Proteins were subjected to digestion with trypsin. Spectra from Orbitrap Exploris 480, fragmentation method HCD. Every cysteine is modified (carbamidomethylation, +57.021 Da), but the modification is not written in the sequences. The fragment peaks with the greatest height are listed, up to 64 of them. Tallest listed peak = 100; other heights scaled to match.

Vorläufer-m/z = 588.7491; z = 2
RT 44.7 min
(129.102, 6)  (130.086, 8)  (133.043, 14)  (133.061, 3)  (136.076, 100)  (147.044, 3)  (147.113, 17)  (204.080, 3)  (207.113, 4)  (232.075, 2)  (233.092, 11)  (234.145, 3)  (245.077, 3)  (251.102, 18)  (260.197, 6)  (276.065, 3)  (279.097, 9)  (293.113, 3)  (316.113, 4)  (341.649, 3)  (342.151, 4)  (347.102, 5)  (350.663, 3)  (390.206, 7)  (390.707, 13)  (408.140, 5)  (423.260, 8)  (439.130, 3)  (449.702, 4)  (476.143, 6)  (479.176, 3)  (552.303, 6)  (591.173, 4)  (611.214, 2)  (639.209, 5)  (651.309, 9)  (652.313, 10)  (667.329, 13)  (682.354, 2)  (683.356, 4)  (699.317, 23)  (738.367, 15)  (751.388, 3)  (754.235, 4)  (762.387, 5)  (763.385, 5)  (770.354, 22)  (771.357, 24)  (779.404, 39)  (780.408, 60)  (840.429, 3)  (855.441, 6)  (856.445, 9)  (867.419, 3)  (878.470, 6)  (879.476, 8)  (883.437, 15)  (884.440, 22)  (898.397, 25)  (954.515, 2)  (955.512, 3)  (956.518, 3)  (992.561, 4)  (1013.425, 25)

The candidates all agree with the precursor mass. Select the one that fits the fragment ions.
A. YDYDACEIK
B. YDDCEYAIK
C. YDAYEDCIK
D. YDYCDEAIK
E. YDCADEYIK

Selected: E, YDCADEYIK. Compare the matched b and y ions: 6 for A, 6 for B, 6 for C, 6 for D and 12 for E.

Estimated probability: 99%
Ions assigned:
* 129.102 = y1-H2O
* 130.086 = y1-NH3
* 133.043 = imm. C(cam)
* 136.076 = imm. Y
* 147.113 = y1
* 251.102 = a2
* 260.197 = y2
* 279.097 = b2
* 316.113 = internal ADE
* 347.102 = internal DCA
* 408.140 = internal DEY
* 423.260 = y3
* 439.130 = b3
* 449.702 = y7++
* 476.143 = internal CADE
* 479.176 = internal ADEY
* 552.303 = y4
* 667.329 = y5
* 738.367 = y6
* 754.235 = b6
* 898.397 = y7
* 1013.425 = y8